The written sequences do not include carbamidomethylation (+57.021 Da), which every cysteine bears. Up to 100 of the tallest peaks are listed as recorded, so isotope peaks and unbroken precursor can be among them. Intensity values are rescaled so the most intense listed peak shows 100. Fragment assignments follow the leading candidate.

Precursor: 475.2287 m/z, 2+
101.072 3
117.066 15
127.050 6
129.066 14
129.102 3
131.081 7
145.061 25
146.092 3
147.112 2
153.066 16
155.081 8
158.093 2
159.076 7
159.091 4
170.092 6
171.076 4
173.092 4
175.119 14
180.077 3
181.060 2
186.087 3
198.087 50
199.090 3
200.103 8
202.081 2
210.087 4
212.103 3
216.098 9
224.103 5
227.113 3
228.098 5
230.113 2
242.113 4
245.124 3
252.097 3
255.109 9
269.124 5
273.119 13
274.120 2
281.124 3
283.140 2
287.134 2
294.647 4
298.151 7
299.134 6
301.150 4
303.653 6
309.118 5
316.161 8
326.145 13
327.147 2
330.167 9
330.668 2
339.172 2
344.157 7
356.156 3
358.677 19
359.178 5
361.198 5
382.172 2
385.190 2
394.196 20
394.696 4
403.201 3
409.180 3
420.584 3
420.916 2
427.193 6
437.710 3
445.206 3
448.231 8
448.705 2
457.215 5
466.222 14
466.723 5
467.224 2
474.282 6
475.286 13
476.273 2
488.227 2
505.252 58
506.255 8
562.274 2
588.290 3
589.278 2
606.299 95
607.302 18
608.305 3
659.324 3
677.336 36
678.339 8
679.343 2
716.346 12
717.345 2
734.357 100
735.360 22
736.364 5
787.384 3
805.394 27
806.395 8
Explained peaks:
ion	m/z
y1	175.119
y2	361.198
y3	448.231
y4	505.252
y5	606.299
y5++	303.653
y6	677.336
y6++	339.172
y7	734.357
y8	805.394
y8++	403.201
b2	145.061
b3	216.098
b4	273.119
b5	344.157
b6	445.206
y1-NH3	158.093
y4-NH3	488.227
y5-H2O	588.290
y5-NH3	589.278
y5-H2O++	294.647
y6-H2O	659.324
y6-H2O++	330.167
y7-H2O	716.346
y7-H2O++	358.677
y8-H2O	787.384
y8-H2O++	394.196
y9-H2O++	437.710
b2-H2O	127.050
b3-H2O	198.087
b4-H2O	255.109
b5-H2O	326.145
b6-H2O	427.193
a2	117.066
a4	245.124
a5	316.161
precursor-H2O++	466.222
internal AG-CO	101.072
internal AG	129.066
internal SA-CO	131.081
internal AT-H2O	155.081
internal SA	159.076
internal AT	173.092
internal AGA	200.103
internal GAT-H2O	212.103
internal GAT	230.113
internal SW	274.120
internal SAGA	287.134
internal AGAT	301.150
imm W	159.091
b3-H2O isotope	199.090
b5-H2O isotope	327.147
y6-H2O++ isotope	330.668
y7-H2O++ isotope	359.178
y8-H2O++ isotope	394.696
precursor-H2O++ isotope	466.723
precursor-H2O++ 2nd isotope	467.224
y4 isotope	506.255
y5 isotope	607.302
y5 2nd isotope	608.305
y6 isotope	678.339
y6 2nd isotope	679.343
y7-H2O isotope	717.345
y7 isotope	735.360
y7 2nd isotope	736.364
y8 isotope	806.395
Peptide call: GSAGATGSWR
ID confidence: 99%
Mods: none; Chemical formula: C39H60N14O14; Calculated monoisotopic mass: 948.4413 Da; Error: +1.6 ppm; Matched intensity: 85%; Backbone bonds with an ion: 8 of 9; Source protein: Breast cancer anti-estrogen resistance protein 1 (BCAR1, P56945); Location: 482-491; Taxon: Homo sapiens; Order taken from the database: G1-S2

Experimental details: The analysed material came from Homo sapiens. Sample conditions: strain: HUVEC; material: endothelial cell lysate immunoprecipitate; treatment: VEGF; time: 60 min; method: nanoLC-MS/MS Q Exactive, label-free DDA. Method used for fragmentation: HCD.